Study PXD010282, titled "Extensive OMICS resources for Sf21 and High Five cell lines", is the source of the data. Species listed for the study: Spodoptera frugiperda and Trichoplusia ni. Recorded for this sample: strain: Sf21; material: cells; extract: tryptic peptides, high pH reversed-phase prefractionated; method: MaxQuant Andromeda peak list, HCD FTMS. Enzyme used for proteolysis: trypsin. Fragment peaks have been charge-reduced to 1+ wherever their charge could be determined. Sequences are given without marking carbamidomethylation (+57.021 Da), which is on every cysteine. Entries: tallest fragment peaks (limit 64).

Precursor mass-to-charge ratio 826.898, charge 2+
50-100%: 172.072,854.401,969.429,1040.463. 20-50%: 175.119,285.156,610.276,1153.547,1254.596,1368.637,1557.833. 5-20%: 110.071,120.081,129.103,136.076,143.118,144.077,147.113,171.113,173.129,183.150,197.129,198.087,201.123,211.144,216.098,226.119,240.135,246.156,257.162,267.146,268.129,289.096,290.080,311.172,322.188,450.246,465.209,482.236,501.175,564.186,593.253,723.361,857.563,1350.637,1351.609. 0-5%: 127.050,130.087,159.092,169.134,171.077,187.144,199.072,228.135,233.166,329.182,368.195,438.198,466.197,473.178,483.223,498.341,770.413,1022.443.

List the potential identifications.
1. NGLNTLADMICQFR	0.99

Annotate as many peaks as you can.
120.081 = imm(F), 143.118 = internal-GL-CO, 144.077 = a2, 171.113 = internal-GL, 172.072 = b2, 175.119 = y1, 198.087 = internal-NT-H2O, 216.098 = internal-NT, 228.135 = internal-LN, 257.162 = a3, 267.146 = b3-H2O, 268.129 = b3-NH3, 285.156 = b3, 289.096 = internal-CQ, 311.172 = internal-LNT-H2O, 322.188 = y2, 329.182 = internal-LNT, 450.246 = y3, 482.236 = b5-H2O, 483.223 = b5-NH3, 593.253 = y4-NH3, 610.276 = y4, 723.361 = y5, 854.401 = y6, 969.429 = y7, 1040.463 = y8, 1153.547 = y9, 1254.596 = y10, 1350.637 = y11-H2O, 1351.609 = y11-NH3, 1368.637 = y11

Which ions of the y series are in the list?
y1, y2, y3, y4, y5, y6, y7, y8, y9, y10 and y11.